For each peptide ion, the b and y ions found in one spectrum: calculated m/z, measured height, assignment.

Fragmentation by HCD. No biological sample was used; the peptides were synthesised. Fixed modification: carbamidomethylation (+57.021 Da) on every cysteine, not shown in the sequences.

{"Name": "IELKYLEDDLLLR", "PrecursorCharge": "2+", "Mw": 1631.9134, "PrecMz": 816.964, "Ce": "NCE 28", "peaks": [[175.12,19,"y1+"],[243.13,49,"b2+"],[288.20,24,"y2+"],[356.22,17,"b3+"],[484.31,12,"b4+"],[514.37,12,"y4+"],[629.40,14,"y5+"],[639.36,29,"y10++"],[647.38,26,"b5+"],[695.90,81,"y11++"],[760.46,21,"b6+"],[873.47,34,"y7+"],[986.55,58,"y8+"],[1149.61,100,"y9+"],[1390.79,14,"y11+"]]}

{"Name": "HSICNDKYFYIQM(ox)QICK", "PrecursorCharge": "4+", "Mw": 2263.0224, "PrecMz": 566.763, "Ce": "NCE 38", "peaks": [[147.11,49,"y1+"],[225.10,64,"b2+"],[307.14,100,"y2+"],[338.18,20,"b3+"],[340.15,3,"b8+++"],[420.23,39,"y3+"],[498.21,15,"b4+"],[509.72,27,"b8++"],[548.29,20,"y4+"],[583.26,21,"b9++"],[612.26,13,"b5+"],[664.79,10,"b10++"],[695.32,29,"y5+"],[727.28,49,"b6+"],[823.38,11,"y6+"],[855.38,21,"b7+"],[1018.44,10,"b8+"]]}

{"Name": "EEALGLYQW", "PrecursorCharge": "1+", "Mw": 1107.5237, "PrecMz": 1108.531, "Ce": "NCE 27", "peaks": [[205.10,3,"y1+"],[259.09,13,"b2+"],[330.13,49,"b3+"],[333.16,63,"y2+"],[443.21,13,"b4+"],[496.22,44,"y3+"],[500.24,77,"b5+"],[609.30,7,"y4+"],[613.32,100,"b6+"],[666.32,14,"y5+"],[776.38,62,"b7+"],[779.41,26,"y6+"],[850.45,12,"y7+"],[904.44,29,"b8+"]]}

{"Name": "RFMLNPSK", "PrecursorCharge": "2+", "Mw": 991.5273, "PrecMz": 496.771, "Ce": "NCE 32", "peaks": [[147.11,18,"y1+"],[234.14,8,"y2+"],[274.65,2,"b4++"],[304.18,1,"b2+"],[331.20,27,"y3+"],[331.68,4,"b5++"],[380.20,1,"b6++"],[423.72,1,"b7++"],[435.22,10,"b3+"],[445.24,3,"y4+"],[548.30,20,"b4+"],[558.32,1,"y5+"],[662.34,100,"b5+"],[689.37,1,"y6+"],[836.43,2,"y7+"],[846.43,14,"b7+"]]}

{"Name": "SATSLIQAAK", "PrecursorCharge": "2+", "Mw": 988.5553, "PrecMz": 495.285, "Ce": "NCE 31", "peaks": [[147.11,25,"y1+"],[159.08,78,"b2+"],[218.15,12,"y2+"],[260.12,19,"b3+"],[289.19,21,"y3+"],[416.25,16,"y8++"],[417.25,33,"y4+"],[460.24,5,"b5+"],[530.33,81,"y5+"],[643.41,62,"y6+"],[730.45,86,"y7+"],[831.49,100,"y8+"]]}